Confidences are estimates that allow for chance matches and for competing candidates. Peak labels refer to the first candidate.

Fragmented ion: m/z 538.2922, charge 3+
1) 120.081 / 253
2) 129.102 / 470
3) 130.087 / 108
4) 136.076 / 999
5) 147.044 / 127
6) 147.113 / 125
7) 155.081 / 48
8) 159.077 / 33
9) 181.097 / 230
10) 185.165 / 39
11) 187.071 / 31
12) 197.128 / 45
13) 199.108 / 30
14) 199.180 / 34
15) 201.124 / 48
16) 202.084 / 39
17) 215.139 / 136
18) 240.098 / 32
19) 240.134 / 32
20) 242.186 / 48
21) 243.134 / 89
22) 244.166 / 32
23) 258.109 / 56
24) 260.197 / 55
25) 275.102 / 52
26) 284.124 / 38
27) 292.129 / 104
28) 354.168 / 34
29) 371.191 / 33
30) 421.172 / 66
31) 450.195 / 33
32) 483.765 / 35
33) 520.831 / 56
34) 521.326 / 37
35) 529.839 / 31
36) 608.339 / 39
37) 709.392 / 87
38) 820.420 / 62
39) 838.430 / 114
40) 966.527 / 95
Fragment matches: 147.113 [y1+], 260.197 [y2+], 608.339 [y5+], 709.392 [y6+], 838.430 [y7+], 966.527 [y8+], 483.765 [y8++], 292.129 [b2+], 421.172 [b3+], 129.102 [y1-H2O+], 130.087 [y1-NH3+], 242.186 [y2-H2O+], 820.420 [y7-H2O+], 275.102 [b2-NH3+], 202.084 [SN internal], 215.139 [EI-CO internal], 240.098 [QE-H2O internal], 243.134 [EI internal], 258.109 [QE internal], 371.191 [QEI internal], 450.195 [TSNF internal], 120.081 [Imm-F], 136.076 [Imm-Y]
Top hit: YQEIIKETSNFIK
Reliability: very strong, 99%
Mods: none
Molecular formula: C74H117N17O23
Precursor error: +2.4 ppm
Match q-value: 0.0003
Measured neutral mass: 1611.855 Da
Stretches of unproven order: Y1-Q2, S9-F11

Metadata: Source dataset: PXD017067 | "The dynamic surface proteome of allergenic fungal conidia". The study profiles surface-exposed and secreted proteins of allergenic fungal conidia by trypsin shaving, comparing the Aspergillus fumigatus surface proteome across growth temperatures and germination stages, and extends the comparison to Alternaria alternata, Penicillium rubens and Cladosporium herbarum. Sample details: organism: Alternaria alternata; material: resting conidia. enzyme=trypsin. Source instrument: Q Exactive.